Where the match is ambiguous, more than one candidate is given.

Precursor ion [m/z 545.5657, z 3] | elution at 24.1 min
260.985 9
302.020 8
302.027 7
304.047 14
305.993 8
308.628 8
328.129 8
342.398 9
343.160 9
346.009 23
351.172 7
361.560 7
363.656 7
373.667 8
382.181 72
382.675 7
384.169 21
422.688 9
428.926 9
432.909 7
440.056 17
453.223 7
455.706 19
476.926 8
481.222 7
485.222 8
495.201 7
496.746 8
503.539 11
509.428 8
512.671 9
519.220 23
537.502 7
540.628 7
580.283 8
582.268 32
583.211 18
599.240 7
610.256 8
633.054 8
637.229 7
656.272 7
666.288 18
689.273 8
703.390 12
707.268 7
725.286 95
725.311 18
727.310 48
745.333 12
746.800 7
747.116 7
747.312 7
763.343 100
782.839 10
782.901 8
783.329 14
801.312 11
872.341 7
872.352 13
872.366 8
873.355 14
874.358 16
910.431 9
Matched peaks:
m/z 382.181: y6^2
m/z 453.223: a5
m/z 455.706: y7^2
m/z 481.222: b5
m/z 519.220: y4
m/z 582.268: int PFHAE
m/z 610.256: b6
m/z 666.288: y5
m/z 707.268: b7-H2O
m/z 725.286: b7
m/z 727.310: b13^2
m/z 745.333: y6-H2O
m/z 746.800: y12^2
m/z 763.343: y6
m/z 872.352: b8
m/z 873.355: b8 isotope
Candidates: {"AASHNEDFPFHAEY": "99%"}
PTMs: none
Calculated monoisotopic mass: 1633.6797 Da
Precursor error: -2.7 ppm
Protein match: aldose reductase (Akr1b10, Q8BIV6)
Protein positions: 303-316
Neutral mass: 1633.675 Da

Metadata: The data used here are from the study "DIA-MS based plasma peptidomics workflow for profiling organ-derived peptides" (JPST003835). The origin of the sample is Mus musculus. Conditions of this sample: material: cerebellum; extract: endogenous peptide extract. The peptides under study were measured in the absence of a protease digestion step. Analysis was carried out on timsTOF HT.